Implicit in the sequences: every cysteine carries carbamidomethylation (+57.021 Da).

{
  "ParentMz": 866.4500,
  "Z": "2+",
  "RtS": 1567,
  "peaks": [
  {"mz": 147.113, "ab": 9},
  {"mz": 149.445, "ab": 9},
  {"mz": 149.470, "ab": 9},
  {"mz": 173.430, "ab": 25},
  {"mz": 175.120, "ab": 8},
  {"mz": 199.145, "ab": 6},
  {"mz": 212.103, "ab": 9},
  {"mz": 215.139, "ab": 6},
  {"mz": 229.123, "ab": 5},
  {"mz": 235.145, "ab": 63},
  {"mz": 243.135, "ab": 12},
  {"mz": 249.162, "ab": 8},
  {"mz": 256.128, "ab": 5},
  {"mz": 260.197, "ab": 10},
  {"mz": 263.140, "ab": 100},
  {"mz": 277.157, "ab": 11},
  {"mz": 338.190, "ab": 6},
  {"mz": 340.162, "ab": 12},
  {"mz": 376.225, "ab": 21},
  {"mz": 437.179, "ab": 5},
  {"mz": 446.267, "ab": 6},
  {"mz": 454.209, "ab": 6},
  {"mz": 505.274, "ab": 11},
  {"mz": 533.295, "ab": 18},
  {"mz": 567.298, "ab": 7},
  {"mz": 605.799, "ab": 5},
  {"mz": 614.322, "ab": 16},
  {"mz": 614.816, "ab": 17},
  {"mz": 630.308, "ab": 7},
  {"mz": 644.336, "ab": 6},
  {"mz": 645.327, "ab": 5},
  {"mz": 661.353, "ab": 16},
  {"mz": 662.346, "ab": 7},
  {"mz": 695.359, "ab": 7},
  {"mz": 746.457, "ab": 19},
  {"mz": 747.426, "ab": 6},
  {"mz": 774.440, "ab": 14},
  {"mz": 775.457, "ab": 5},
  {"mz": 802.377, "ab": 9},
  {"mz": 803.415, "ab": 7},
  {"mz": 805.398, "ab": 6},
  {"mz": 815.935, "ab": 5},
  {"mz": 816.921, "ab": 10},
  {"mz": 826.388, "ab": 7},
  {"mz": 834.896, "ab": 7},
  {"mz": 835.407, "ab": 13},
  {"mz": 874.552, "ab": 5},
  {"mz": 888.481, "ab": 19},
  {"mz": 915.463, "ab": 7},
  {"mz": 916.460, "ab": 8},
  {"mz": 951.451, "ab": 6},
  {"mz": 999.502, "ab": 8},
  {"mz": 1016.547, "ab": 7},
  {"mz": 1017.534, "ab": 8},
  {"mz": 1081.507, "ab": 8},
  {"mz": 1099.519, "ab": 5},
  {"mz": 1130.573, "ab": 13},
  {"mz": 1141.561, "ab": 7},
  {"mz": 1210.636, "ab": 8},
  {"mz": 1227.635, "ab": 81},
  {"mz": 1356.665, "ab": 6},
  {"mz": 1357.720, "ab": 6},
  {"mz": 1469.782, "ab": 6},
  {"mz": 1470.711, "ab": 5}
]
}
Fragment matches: y1+ +K (147.113) | y2+ +I (260.197) | y4+ +GE (446.267) | y5+ +S (533.295) | y6+ +Q (661.353) | y7+ +L (774.440) | y8+ +N (888.481) | y9+ +Q (1016.547) | y10+ +N (1130.573) | y11+ +P (1227.635) | y11++ (614.322) | y12+ +E (1356.665) | y13+ +L (1469.782) | y14++ +Y (816.921) | b2+ +VY (263.140) | b3+ +L (376.225) | b4+ +E (505.274) | y6-NH3+ (644.336) | y9-NH3+ (999.502) | y11-NH3++ (605.799) | a2+ (235.145) | int PN (212.103) | int LE-CO (215.139) | int LE (243.135) | int YL-CO (249.162) | int YL (277.157) | int PNQ (340.162) | int PNQN (454.209)
Candidate peptides:
1) VYLEPNQNLQSGEIK 0.99
Modifications: none | Elemental formula: C76H122N20O26 | Calculated mass: 1730.8839 Da | Error: +0.9 ppm | Explained intensity: 64% | Protein: POTRA domain protein, ShlB-type (tpsB2, D5RCX9)

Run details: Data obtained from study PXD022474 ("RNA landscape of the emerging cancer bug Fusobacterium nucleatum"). Derived from Fusobacterium nucleatum subsp. nucleatum ATCC 23726. Conditions of this sample: strain: ATCC 23726. Proteins were proteolysed with trypsin. The instrument was Orbitrap Fusion, and the fragmentation method was HCD.